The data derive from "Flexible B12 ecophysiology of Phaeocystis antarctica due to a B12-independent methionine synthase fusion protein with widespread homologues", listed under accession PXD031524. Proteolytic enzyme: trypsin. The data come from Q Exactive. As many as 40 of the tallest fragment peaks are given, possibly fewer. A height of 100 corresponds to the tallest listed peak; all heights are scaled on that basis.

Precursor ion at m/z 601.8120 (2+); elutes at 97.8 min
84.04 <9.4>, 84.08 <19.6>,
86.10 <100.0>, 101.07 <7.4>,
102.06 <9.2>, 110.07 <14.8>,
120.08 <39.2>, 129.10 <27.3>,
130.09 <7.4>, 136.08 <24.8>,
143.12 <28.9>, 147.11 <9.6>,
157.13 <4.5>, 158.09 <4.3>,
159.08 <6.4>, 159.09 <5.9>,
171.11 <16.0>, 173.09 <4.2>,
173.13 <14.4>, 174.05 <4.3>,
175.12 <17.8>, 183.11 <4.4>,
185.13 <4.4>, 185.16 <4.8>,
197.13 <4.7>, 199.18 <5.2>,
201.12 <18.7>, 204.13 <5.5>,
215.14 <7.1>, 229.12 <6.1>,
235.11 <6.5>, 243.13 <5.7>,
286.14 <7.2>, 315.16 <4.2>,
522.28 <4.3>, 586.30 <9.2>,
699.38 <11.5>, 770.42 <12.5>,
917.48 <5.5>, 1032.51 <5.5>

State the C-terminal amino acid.
Arginine, R.

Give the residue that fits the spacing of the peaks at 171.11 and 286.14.
Delta = 115.03; match: aspartate (D) (residue mass 115.03).

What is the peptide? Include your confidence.
1. GLDFAITYFR - 0.99

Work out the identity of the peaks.
- 86.10: L/I immonium
- 120.08: F immonium
- 136.08: Y immonium
- 143.12: a2
- 157.13: int AI-CO
- 158.09: y1-NH3
- 171.11: b2
- 175.12: y1
- 185.13: int AI
- 197.13: int IT-H2O
- 201.12: int LD-CO
- 215.14: int IT
- 229.12: int LD
- 286.14: b3
- 586.30: y4
- 699.38: y5
- 770.42: y6
- 917.48: y7
- 1032.51: y8